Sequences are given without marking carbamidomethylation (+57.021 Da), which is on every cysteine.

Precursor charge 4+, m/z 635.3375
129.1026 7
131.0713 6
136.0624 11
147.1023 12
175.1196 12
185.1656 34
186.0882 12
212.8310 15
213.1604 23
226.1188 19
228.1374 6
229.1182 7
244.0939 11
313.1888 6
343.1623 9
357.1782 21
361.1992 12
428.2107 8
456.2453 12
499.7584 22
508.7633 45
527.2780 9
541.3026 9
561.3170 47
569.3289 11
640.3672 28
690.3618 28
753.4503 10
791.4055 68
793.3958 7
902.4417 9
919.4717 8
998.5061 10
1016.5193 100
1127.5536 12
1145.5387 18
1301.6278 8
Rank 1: VLDGAIALLDANAGVEPQTETVWR
Confidence: very strong, 99%
Explained intensity: 82% | Backbone bonds with an ion: 12 of 23 | Protein: Elongation factor G (fusA, Q57CQ5) | Residues: 103-126 | Measured neutral mass: 2537.321 Da
Ion assignments: 175.1196 (y1), 361.1992 (y2), 561.3170 (y4), 690.3618 (y5), 791.4055 (y6), 919.4717 (y7), 1016.5193 (y8), 508.7633 (y8(2+)), 213.1604 (b2), 456.2453 (b5), 569.3289 (b6), 640.3672 (b7), 753.4503 (b8), 902.4417 (y7-17), 998.5061 (y8-18), 499.7584 (y8-18(2+)), 1127.5536 (y9-18), 185.1656 (a2), 186.0882 (internal AN), 226.1188 (internal PQ), 229.1182 (internal LD), 244.0939 (internal DGA), 313.1888 (internal GAIA), 357.1782 (internal LDGA)

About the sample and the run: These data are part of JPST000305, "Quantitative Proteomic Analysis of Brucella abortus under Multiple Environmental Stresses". Derived from Brucella abortus. Cells were washed, sonicated in lysis buffer, then proteins were reduced, alkylated and trypsin-digested in solution. Nano-LC C18, 195 min gradient, Q Exactive HF, data-dependent top-15 HCD, label-free quantification with Proteome Discoverer/SEQUEST. Protein digestion was performed with trypsin.